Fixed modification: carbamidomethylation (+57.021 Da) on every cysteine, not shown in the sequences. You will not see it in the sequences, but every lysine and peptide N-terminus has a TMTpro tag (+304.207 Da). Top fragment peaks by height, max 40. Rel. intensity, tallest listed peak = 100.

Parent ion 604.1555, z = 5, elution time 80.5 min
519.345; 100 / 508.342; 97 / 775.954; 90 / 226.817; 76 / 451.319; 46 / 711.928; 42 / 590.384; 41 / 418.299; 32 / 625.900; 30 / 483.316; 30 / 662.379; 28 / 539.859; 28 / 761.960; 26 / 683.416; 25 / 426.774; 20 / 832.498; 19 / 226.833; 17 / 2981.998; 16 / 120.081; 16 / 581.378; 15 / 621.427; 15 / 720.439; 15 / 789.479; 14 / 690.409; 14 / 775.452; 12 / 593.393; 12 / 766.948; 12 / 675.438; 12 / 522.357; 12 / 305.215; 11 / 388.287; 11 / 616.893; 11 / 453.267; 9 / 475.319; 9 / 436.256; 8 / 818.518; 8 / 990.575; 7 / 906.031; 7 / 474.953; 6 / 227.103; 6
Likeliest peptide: KDLLTAN[Deamidated]GQIFTVQGEAIGK
ID confidence: 99%
Lower-ranked matches: none close
Share of listed intensity explained: 56%
Bonds covered: 13 of 19
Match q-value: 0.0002
From protein: Malate dehydrogenase (mdh, P61973)
Taxon: Bdellovibrio bacteriovorus
Residues whose order the peaks leave open: K1-D2, T12-A17
Peaks accounted for:
451.319  y(1) +K
508.342  y(2) +G
621.427  y(3) +I
426.774  b(2)^2+ +KD
483.316  b(3)^2+ +L
539.859  b(4)^2+ +L
590.384  b(5)^2+ +T
625.900  b(6)^2+ +A
683.416  b(7)^2+ +N[Deamidated]
711.928  b(8)^2+ +G
775.954  b(9)^2+ +Q
832.498  b(10)^2+ +I
906.031  b(11)^2+ +F
675.438  y(4)-17
581.378  b(5)-18^2+
616.893  b(6)-18^2+
766.948  b(9)-18^2+
120.081  imm F
305.215  cleaved tag

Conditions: The peptides result from digestion with trypsin. Which instrument? Orbitrap Fusion Lumos.